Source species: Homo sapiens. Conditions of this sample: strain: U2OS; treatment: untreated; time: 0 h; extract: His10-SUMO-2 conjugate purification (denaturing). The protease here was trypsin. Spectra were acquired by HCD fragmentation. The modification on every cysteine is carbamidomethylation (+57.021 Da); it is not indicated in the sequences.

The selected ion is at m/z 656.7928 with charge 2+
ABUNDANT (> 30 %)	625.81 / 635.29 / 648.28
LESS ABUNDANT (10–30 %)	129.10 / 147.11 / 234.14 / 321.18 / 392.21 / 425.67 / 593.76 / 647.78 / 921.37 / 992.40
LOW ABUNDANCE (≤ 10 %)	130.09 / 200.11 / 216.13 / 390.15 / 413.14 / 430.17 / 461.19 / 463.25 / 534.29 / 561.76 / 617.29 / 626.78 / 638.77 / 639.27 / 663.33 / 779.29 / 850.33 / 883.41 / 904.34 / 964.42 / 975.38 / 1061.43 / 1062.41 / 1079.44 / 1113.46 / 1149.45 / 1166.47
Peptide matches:
1) [+43.0058]-RDDGYEAAASSK | 99%
PTMs: carbamylation on the N-terminus | Molecular formula: C52H81N17O23 | Error: +1.5 ppm | Cleavages seen: 9 of 11 | Organism: Homo sapiens | Precursor neutral mass: 1311.571 Da
Annotation: 147.11 -> y1 | 234.14 -> y2 | 321.18 -> y3 | 392.21 -> y4 | 463.25 -> y5 | 534.29 -> y6 | 663.33 -> y7 | 883.41 -> y9 | 1113.46 -> y11 | 200.11 -> b1 | 430.17 -> b3 | 779.29 -> b6 | 390.15 -> b6++ | 850.33 -> b7 | 425.67 -> b7++ | 921.37 -> b8 | 461.19 -> b8++ | 992.40 -> b9 | 1079.44 -> b10 | 1166.47 -> b11 | 129.10 -> y1-H2O | 130.09 -> y1-NH3 | 216.13 -> y2-H2O | 413.14 -> b3-NH3 | 904.34 -> b8-NH3 | 975.38 -> b9-NH3 | 1061.43 -> b10-H2O | 1062.41 -> b10-NH3 | 1149.45 -> b11-NH3 | 964.42 -> a9 | 647.78 -> parent-H2O++ | 648.28 -> parent-NH3++